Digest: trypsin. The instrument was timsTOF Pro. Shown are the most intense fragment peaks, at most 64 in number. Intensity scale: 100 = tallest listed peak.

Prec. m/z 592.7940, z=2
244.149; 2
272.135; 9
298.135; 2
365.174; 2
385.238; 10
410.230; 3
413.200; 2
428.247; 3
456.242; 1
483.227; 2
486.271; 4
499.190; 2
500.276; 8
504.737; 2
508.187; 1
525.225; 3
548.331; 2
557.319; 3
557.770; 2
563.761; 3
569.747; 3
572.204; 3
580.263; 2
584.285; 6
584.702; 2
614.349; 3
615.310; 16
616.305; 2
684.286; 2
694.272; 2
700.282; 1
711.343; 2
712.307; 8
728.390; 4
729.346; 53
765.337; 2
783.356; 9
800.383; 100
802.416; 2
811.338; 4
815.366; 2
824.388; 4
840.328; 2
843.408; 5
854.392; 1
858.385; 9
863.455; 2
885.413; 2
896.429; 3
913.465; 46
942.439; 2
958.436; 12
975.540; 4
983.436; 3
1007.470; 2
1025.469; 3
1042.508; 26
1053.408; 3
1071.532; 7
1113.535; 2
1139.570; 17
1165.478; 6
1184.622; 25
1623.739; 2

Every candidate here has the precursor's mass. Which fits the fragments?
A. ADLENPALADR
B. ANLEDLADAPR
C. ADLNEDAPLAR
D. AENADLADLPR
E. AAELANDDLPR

Answer: E
Count of matched b and y ions: 2 for A, 1 for B, 1 for C, 2 for D and 9 for E.

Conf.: 99%
Matched peaks: 500.276 is y4, 615.310 is y5, 729.346 is y6, 365.174 is y6++, 800.383 is y7, 913.465 is y8, 1042.508 is y9, 1113.535 is y10, 456.242 is b5, 711.343 is y6-H2O, 783.356 is y7-NH3, 896.429 is y8-NH3, 1025.469 is y9-NH3, 428.247 is a5, 584.285 is p-NH3++